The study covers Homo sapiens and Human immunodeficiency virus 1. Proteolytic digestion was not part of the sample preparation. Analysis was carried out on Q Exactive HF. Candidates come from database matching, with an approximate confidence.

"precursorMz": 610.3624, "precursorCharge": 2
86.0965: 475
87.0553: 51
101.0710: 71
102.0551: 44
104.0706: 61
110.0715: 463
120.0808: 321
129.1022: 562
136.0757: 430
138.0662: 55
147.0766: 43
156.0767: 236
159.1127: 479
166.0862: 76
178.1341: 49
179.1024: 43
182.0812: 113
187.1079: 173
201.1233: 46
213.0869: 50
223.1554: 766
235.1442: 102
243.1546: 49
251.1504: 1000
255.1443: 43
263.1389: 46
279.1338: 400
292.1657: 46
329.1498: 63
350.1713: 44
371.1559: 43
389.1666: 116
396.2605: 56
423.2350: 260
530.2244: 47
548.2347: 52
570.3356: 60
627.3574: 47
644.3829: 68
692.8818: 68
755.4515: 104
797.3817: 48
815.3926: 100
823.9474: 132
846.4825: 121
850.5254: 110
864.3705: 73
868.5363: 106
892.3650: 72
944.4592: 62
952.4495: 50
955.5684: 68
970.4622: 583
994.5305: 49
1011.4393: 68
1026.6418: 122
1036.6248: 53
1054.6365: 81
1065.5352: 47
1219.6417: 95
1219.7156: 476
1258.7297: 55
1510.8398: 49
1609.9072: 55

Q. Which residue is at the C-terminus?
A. Phenylalanine [F].

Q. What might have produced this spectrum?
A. GVRSVAGKLSVF
Estimated confidence: near certain, 99%
Alternatives: nothing close

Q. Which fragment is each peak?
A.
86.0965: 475 [Imm-L/I]
87.0553: 51 [?]
101.0710: 71 [?]
102.0551: 44 [?]
104.0706: 61 [?]
110.0715: 463 [?]
120.0808: 321 [Imm-F]
129.1022: 562 [a2]
136.0757: 430 [?]
138.0662: 55 [?]
147.0766: 43 [?]
156.0767: 236 [?]
159.1127: 479 [?]
166.0862: 76 [y1]
178.1341: 49 [?]
179.1024: 43 [?]
182.0812: 113 [?]
187.1079: 173 [?]
201.1233: 46 [?]
213.0869: 50 [?]
223.1554: 766 [?]
235.1442: 102 [?]
243.1546: 49 [?]
251.1504: 1000 [?]
255.1443: 43 [?]
263.1389: 46 [?]
279.1338: 400 [?]
292.1657: 46 [?]
329.1498: 63 [?]
350.1713: 44 [?]
371.1559: 43 [?]
389.1666: 116 [?]
396.2605: 56 [?]
423.2350: 260 [?]
530.2244: 47 [?]
548.2347: 52 [?]
570.3356: 60 [b6]
627.3574: 47 [b7]
644.3829: 68 [?]
692.8818: 68 [?]
755.4515: 104 [b8]
797.3817: 48 [?]
815.3926: 100 [?]
823.9474: 132 [?]
846.4825: 121 [?]
850.5254: 110 [b9-H2O]
864.3705: 73 [?]
868.5363: 106 [b9]
892.3650: 72 [?]
944.4592: 62 [?]
952.4495: 50 [?]
955.5684: 68 [b10]
970.4622: 583 [?]
994.5305: 49 [?]
1011.4393: 68 [?]
1026.6418: 122 [a11]
1036.6248: 53 [b11-H2O]
1054.6365: 81 [b11]
1065.5352: 47 [?]
1219.6417: 95 [?]
1219.7156: 476 [precursor]
1258.7297: 55 [?]
1510.8398: 49 [?]
1609.9072: 55 [?]

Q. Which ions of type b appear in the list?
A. b6, b7, b8, b9, b10 and b11.

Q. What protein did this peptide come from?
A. ADP-ribosylation factor GTPase-activating protein 3 (ARFGAP3, Q9NP61, Homo sapiens), residues 491 to 502.